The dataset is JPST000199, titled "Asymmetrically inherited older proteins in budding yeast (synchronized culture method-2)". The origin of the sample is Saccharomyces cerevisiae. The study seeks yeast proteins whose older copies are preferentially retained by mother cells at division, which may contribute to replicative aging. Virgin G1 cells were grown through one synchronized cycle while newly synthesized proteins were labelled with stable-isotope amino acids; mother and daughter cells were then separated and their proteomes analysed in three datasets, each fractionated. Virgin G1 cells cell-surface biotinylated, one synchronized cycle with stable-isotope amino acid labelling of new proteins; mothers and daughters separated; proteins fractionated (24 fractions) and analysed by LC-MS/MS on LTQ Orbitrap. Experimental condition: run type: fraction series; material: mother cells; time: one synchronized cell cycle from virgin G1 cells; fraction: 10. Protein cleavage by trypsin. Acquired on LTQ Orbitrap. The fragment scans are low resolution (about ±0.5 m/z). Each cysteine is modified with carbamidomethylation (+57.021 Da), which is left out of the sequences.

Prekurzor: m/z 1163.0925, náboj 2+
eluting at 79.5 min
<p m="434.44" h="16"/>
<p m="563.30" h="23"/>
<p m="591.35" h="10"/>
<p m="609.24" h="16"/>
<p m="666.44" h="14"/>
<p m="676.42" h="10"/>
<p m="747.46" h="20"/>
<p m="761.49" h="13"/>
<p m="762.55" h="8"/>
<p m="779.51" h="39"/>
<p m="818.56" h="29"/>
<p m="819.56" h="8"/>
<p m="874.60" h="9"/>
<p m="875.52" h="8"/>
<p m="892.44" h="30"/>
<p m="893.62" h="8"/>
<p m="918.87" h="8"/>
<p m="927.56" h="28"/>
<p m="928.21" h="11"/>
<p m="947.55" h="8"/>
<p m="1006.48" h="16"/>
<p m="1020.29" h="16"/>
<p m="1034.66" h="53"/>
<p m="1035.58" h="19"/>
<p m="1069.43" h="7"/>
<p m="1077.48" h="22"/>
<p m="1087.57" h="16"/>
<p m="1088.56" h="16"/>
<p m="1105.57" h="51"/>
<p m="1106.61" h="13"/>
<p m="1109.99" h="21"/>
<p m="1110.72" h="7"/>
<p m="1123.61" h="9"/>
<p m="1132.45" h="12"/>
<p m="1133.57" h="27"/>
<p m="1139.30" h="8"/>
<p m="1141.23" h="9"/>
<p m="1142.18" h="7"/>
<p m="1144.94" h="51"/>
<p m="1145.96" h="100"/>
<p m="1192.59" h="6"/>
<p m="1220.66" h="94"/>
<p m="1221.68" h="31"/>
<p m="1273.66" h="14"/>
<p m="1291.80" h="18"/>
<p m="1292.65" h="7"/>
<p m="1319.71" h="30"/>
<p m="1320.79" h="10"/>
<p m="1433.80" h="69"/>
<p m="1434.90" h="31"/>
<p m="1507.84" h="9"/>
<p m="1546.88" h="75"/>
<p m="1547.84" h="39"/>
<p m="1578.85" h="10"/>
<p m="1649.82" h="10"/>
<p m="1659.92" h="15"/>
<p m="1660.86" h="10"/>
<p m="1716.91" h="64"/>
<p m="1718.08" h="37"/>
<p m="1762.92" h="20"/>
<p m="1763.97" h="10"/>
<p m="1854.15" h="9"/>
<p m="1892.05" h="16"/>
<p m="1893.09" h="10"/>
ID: ATNGGAHGIINVSVSEAAIEASTR (confidence 0.99)
Elemental formula: C96H161N31O36
Monoisotopic mass: 2324.1721 Da
Bonds covered: 16 of 23
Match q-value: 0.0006
Source protein: Alcohol dehydrogenase 2 (ADH2, P00331)
Position in protein: 235-258
Species: Saccharomyces cerevisiae
Observed mass: 2324.170 Da
Order not fixed by the main ion series: A1-N3, G4-A6, A21-R24
Annotated peaks:
434.44: y4
563.30: y5
676.42: y6
747.46: y7
818.56: y8
947.55: y9
1034.66: y10
1133.57: y11
1220.66: y12
1319.71: y13
1433.80: y14
1546.88: y15
1659.92: y16
1716.91: y17
1854.15: y18
927.56: y18²⁺
1020.29: y21²⁺
609.24: b7
666.44: b8
779.51: b9
892.44: b10
1006.48: b11
1105.57: b12
1192.59: b13
1291.80: b14
1507.84: b16
1578.85: b17
1649.82: b18
1762.92: b19
1892.05: b20
591.35: b7-H2O
761.49: b9-H2O
874.60: b10-H2O
1087.57: b12-H2O
1273.66: b14-H2O
819.56: y8 M+1
893.62: b10 M+1
1035.58: y10 M+1
1106.61: b12 M+1
1221.68: y12 M+1
1292.65: b14 M+1
1320.79: y13 M+1
1434.90: y14 M+1
1547.84: y15 M+1
1660.86: y16 M+1
1718.08: y17 M+1
1763.97: b19 M+1
1893.09: b20 M+1